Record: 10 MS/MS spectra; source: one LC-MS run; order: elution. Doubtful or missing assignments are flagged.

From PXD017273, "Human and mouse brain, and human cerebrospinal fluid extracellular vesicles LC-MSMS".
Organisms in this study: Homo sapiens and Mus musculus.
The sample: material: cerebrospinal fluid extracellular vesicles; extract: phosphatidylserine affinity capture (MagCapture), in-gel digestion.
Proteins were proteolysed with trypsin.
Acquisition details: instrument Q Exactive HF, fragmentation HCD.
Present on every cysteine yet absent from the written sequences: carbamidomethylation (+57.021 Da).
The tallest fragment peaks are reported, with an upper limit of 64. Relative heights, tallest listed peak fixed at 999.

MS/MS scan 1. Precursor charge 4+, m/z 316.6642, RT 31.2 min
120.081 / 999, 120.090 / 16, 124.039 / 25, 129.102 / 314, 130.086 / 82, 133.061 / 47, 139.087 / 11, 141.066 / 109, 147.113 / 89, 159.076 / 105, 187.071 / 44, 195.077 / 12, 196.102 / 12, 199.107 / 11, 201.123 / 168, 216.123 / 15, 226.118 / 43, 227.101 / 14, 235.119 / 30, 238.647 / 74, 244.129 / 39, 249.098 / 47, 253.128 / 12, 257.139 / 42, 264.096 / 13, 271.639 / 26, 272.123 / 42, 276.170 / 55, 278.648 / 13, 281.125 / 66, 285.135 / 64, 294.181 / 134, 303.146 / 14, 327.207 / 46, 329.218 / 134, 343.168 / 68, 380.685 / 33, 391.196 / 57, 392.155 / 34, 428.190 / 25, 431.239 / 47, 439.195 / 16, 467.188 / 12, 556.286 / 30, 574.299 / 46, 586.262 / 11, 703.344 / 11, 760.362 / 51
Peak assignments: 120.08 F immonium, 129.10 y(1)-H2O, 294.18 y(2), 159.08 int(GE-CO), 147.11 y(1), 130.09 y(1)-NH3, 343.17 y(5)-H2O^2, 281.13 int(E(+14.02)H), 285.14 int(HF), 391.20 b(3), 276.17 b(2), 760.36 y(6), 431.24 y(3), 574.30 y(4), 187.07 int(GE), 257.14 int(HF-CO), 244.13 b(4)-NH3^2, 380.69 y(6)^2, 235.12 y(5)^3, 556.29 y(4)-H2O, 428.19 int(E(+14.02)HF), 216.12 y(3)^2, 278.65 y(4)-H2O^2, 196.10 b(3)^2, 467.19 int(GEE(+14.02)H), 253.13 int(E(+14.02)H-CO), 703.34 y(5)
What it could be:
1) FKDLGEE(+14.02)HFK (90%)

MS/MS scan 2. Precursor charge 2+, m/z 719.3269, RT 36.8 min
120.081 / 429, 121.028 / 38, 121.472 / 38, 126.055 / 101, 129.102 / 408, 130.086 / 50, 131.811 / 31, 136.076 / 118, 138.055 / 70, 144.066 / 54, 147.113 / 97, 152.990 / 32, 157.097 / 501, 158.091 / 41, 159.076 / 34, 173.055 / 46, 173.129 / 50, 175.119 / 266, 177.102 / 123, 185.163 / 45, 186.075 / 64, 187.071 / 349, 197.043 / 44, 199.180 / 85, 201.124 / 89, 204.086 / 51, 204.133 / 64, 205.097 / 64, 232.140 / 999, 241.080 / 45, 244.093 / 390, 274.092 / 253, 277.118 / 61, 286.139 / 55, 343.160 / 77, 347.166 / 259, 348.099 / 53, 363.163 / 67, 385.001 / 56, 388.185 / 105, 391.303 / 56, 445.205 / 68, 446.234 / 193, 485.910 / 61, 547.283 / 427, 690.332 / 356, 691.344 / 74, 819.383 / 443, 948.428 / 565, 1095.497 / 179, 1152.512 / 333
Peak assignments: 232.14 y(2), 948.43 y(8), 157.10 b(2), 819.38 y(7), 120.08 F immonium, 547.28 y(5), 129.10 a(2), 244.09 int(GEG), 187.07 int(GE), 1152.51 y(10), 175.12 y(1), 347.17 y(3), 446.23 y(4), 1095.50 y(9), 177.10 int(GF-CO), 201.12 int(TV), 343.16 b(4), 205.10 int(GF), 277.12 int(FE), 286.14 b(3), 173.13 int(TV-CO), 173.06 int(DG), 158.09 y(1)-NH3, 159.08 int(GE-CO)
What it could be:
1) VGEGFEEE(+14.02)TVDGR (90%)

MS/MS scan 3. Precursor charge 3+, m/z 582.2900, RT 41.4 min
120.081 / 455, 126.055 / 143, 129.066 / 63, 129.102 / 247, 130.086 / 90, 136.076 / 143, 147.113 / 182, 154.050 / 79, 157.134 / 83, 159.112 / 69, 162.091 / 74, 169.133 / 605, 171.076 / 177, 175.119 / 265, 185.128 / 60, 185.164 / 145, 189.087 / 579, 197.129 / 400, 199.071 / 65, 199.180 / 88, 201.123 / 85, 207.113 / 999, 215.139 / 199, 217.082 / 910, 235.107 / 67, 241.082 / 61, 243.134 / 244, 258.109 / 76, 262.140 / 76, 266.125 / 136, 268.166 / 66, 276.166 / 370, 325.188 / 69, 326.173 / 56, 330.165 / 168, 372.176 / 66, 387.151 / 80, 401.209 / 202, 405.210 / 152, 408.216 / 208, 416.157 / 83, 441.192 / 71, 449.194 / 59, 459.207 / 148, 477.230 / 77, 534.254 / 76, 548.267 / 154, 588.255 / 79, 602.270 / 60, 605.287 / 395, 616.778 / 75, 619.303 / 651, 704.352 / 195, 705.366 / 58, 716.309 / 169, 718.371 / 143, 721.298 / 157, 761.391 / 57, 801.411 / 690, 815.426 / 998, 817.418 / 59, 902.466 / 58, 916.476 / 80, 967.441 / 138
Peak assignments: 815.43 y(7), 217.08 b(2), 619.30 y(5), 169.13 int(PV-CO), 189.09 a(2), 197.13 int(PV), 276.17 y(2), 175.12 y(1), 243.13 int(EL), 408.22 y(7)^2, 215.14 int(LT), 716.31 b(6), 330.17 b(3), 548.27 y(4), 405.21 y(3), 459.21 b(4), 718.37 y(6), 266.13 y(4)-NH3^2, 387.15 int(EEQ), 916.48 y(8), 588.26 b(5), 258.11 int(EQ), 441.19 b(4)-H2O, 268.17 int(PVA), 372.18 int(ELE), 199.07 b(2)-H2O
What it could be:
1) SELEEQLTPVAE(+14.02)ETR (80%)
2) SELEEQLTPVAEE(+14.02)TR (5%)

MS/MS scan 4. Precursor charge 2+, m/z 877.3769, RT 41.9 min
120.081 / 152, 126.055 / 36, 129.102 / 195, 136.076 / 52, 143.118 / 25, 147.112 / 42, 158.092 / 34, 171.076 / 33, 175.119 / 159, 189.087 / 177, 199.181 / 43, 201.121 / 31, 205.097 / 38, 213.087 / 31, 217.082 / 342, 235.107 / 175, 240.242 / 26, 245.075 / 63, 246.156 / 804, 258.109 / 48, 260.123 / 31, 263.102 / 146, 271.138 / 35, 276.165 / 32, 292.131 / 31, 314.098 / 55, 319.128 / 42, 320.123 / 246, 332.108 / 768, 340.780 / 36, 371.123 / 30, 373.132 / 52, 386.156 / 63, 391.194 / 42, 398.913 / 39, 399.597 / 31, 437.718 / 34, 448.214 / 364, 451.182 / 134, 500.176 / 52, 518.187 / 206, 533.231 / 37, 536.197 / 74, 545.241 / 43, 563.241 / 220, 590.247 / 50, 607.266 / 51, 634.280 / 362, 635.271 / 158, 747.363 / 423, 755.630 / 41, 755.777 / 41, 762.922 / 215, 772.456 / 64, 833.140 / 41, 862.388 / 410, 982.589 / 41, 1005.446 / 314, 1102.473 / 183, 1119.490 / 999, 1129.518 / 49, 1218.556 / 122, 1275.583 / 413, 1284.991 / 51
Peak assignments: 1119.49 y(10), 246.16 y(2), 332.11 b(3), 747.36 y(7), 1275.58 y(12), 862.39 y(8), 448.21 y(4), 634.28 y(6), 217.08 b(2), 1005.45 y(9), 320.12 int(DFG), 563.24 y(5), 518.19 b(5)-H2O, 1102.47 b(10)-H2O, 189.09 a(2), 235.11 int(DF-CO), 175.12 y(1), 635.27 b(6), 120.08 F immonium, 263.10 int(DF), 1218.56 y(11), 536.20 b(5), 245.08 int(ED), 314.10 b(3)-H2O, 373.13 int(NE(+14.02)D), 258.11 int(NE(+14.02)), 205.10 int(FG), 271.14 int(GVN), 158.09 y(1)-NH3
What it could be:
1) SEDFGVNE(+14.02)DLADSDAR (90%)

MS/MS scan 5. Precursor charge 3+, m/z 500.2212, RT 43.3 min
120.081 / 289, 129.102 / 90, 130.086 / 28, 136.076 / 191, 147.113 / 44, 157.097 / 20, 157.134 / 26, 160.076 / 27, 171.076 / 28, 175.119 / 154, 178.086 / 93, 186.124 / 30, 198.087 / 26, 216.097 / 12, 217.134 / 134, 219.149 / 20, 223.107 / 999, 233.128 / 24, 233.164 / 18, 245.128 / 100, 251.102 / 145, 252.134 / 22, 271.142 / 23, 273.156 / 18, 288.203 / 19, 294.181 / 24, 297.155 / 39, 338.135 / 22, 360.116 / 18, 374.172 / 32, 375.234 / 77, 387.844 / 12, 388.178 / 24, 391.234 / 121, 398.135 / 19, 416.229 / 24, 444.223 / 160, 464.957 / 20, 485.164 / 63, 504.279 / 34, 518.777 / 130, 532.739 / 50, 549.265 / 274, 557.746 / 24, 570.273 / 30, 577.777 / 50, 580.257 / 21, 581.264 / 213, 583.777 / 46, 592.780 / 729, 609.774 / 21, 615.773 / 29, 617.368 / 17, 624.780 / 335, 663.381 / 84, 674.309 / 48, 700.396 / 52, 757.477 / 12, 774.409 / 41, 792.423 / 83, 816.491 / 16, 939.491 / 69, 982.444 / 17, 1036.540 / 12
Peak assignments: 223.11 a(2), 592.78 y(10)-CH4SO^2, 624.78 y(10)^2, 549.27 y(9)-CH4SO^2, 581.26 y(9)^2, 136.08 Y immonium, 175.12 y(1), 251.10 b(2), 375.23 y(3), 485.16 int(SPYD(+21.98)), 700.40 y(6)-CH4SO, 532.74 y(8)^2, 504.28 y(4), 615.77 y(10)-H2O^2, 338.14 b(3), 398.14 int(PYD(+21.98)), 288.20 y(2), 617.37 y(5), 387.84 y(9)^3
What it could be:
1) SYSPYDM(+15.99)LESIR and a sodium ion in place of a proton (+21.982 Da), position not fixed by the fragments (90%)

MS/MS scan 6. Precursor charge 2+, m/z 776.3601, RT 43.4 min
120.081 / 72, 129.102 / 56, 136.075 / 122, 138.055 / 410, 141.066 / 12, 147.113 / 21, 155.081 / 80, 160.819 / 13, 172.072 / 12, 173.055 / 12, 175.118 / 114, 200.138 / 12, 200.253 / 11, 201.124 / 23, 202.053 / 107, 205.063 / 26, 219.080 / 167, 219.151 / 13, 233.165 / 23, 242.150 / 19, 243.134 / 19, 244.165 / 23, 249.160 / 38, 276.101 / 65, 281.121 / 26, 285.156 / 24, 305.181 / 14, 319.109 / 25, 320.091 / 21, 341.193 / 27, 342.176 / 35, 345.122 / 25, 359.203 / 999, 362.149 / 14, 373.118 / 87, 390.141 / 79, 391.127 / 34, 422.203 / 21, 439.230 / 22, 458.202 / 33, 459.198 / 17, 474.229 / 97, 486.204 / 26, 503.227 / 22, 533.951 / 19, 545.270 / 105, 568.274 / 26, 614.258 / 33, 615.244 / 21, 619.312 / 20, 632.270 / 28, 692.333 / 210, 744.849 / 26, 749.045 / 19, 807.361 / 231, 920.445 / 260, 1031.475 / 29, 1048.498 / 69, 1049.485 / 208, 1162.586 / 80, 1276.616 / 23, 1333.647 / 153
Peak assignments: 359.20 y(3), 920.45 y(8), 807.36 y(7), 692.33 y(6), 1049.49 y(9), 219.08 b(2), 1333.65 y(12), 175.12 y(1), 545.27 y(5), 474.23 y(4), 373.12 b(4)-NH3, 155.08 b(2)-CH4SO, 390.14 b(4), 120.08 F immonium, 276.10 b(3), 342.18 y(3)-NH3, 614.26 b(6)-H2O, 1031.48 y(9)-H2O, 632.27 b(6), 341.19 y(3)-H2O, 486.20 b(5)-NH3, 205.06 int(M(+15.99)G), 568.27 b(6)-CH4SO, 319.11 int(M(+15.99)GN), 285.16 int(GNL), 1276.62 y(11), 439.23 b(5)-CH4SO, 503.23 b(5), 615.24 b(6)-NH3, 243.13 int(LQ(+0.98)), 362.15 a(4), 172.07 int(GN)
What it could be:
1) AM(+15.99)GNLQ(+0.98)IDFADPSR (99%)

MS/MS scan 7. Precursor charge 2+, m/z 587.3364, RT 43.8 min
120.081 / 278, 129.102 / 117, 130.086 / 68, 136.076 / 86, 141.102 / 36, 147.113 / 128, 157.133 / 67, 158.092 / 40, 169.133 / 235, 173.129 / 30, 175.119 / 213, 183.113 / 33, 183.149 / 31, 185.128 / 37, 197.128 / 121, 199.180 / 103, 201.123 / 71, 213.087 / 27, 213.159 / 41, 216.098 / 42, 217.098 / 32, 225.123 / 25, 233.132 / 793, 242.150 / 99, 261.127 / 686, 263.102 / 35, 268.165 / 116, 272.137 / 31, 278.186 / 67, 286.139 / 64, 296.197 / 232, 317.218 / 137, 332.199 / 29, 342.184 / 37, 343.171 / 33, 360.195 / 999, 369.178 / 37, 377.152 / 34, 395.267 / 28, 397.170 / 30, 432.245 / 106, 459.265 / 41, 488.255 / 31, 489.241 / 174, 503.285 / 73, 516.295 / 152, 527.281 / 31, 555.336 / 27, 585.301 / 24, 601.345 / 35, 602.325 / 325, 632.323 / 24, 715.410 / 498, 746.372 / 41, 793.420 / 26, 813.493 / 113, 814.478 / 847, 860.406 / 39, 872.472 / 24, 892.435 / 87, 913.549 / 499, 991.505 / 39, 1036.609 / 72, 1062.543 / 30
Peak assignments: 360.20 b(3), 814.48 y(7), 233.13 a(2), 261.13 b(2), 913.55 y(8), 715.41 y(6), 602.33 y(5), 296.20 b(3)-CH4SO, 175.12 y(1), 489.24 y(4), 197.13 b(2)-CH4SO, 813.49 b(7), 242.15 int(LQ), 213.16 int(LV), 459.27 b(4), 158.09 y(1)-NH3, 342.18 b(3)-H2O, 343.17 y(3)-H2O, 272.14 y(2)-H2O, 332.20 a(3), 395.27 b(4)-CH4SO, 555.34 p-CH4SO^2, 585.30 y(5)-NH3
What it could be:
1) M(+15.99)LVVLLQAN(+0.98)R (95%)

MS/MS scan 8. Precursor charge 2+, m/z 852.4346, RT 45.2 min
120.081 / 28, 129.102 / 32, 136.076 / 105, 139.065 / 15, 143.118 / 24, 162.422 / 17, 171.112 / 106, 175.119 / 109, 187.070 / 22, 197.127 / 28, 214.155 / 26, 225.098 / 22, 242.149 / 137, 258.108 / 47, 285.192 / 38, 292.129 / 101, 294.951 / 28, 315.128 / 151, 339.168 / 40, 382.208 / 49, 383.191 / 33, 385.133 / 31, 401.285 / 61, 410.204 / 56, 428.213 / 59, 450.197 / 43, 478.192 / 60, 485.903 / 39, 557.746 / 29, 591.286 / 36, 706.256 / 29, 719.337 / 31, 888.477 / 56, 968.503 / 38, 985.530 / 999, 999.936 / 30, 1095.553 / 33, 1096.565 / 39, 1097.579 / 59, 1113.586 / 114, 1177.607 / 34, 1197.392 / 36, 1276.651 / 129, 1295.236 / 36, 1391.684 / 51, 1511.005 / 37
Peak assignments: 985.53 y(8), 315.13 int(GAAD), 242.15 b(3), 1276.65 y(10), 1113.59 y(9), 175.12 y(1), 171.11 b(2), 136.08 Y immonium, 292.13 int(YQ), 401.29 y(3), 478.19 int(ADYQ), 428.21 b(5), 410.20 b(5)-H2O, 888.48 y(7), 1391.68 y(11), 258.11 int(AAD), 1096.57 y(9)-NH3, 968.50 y(8)-NH3, 719.34 b(7), 214.16 a(3), 143.12 a(2), 187.07 int(AD)
What it could be:
1) IGAADYQPTE(+14.02)QDILR (80%)

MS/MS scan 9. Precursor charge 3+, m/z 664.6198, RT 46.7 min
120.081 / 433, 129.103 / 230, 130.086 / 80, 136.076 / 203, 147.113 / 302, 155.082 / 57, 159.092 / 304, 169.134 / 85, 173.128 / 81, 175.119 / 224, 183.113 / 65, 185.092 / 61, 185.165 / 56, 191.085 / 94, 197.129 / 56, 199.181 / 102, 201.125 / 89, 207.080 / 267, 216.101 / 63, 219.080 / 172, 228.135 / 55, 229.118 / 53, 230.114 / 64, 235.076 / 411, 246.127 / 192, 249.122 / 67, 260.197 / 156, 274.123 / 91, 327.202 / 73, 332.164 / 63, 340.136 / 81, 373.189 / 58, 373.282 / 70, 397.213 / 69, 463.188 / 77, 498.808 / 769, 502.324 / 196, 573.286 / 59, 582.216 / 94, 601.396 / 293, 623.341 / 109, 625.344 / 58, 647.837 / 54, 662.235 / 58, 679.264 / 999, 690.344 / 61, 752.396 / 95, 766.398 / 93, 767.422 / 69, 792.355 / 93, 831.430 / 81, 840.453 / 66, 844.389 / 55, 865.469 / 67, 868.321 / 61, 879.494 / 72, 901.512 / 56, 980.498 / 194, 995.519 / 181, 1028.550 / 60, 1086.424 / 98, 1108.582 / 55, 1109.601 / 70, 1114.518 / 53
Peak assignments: 679.26 y(5), 120.08 F immonium, 175.12 y(1), 1086.42 b(10), 582.22 y(4), 792.36 y(6), 274.12 b(3)-H2O, 340.14 y(5)^2, 868.32 b(8), 662.24 y(5)-NH3
What it could be:
1) FGSQDM(+15.99)ADFAILPSCCR as its M+1 isotope (85%)

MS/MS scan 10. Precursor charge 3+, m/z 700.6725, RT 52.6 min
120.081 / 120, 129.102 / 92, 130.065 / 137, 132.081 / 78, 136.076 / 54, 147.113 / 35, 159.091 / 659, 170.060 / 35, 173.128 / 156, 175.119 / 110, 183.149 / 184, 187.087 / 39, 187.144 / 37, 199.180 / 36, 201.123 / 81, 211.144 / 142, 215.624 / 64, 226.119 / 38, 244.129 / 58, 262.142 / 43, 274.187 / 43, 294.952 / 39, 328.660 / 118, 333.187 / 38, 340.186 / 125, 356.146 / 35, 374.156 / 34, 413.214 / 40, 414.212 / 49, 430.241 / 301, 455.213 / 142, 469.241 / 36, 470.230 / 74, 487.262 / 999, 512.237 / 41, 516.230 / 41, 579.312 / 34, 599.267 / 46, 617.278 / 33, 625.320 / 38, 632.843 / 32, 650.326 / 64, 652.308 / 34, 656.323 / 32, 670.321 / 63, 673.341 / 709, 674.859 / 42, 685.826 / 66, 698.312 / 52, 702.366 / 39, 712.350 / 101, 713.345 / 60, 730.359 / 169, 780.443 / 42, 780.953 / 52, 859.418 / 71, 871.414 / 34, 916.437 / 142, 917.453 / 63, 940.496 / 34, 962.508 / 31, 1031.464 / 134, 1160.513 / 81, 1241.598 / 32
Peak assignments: 487.26 y(5), 673.34 y(6), 159.09 W immonium, 430.24 y(4), 183.15 int(LP-CO), 730.36 b(6), 455.21 int(PLED), 211.14 int(LP), 916.44 y(8), 1031.46 y(9), 340.19 int(PLE), 328.66 y(6)-NH3^2, 175.12 y(1), 712.35 b(6)-H2O, 1160.51 y(10), 470.23 y(5)-NH3, 859.42 y(7), 685.83 y(12)^2, 215.62 y(4)^2, 244.13 b(2), 698.31 int(PLEDGW), 414.21 b(7)^2, 599.27 b(5)-H2O, 516.23 b(4), 512.24 int(PLEDG), 413.21 y(4)-NH3, 187.09 b(3)^2, 702.37 a(6), 333.19 y(3), 226.12 b(2)-H2O, 356.15 b(3)-NH3, 940.50 b(8), 374.16 int(EE(+14.02)T), 617.28 b(5), 1241.60 b(11), 656.32 y(6)-NH3
What it could be:
1) DKEE(+14.02)TLPLEDGWWGPGTR (65%)
2) DKE(+14.02)ETLPLEDGWWGPGTR (20%)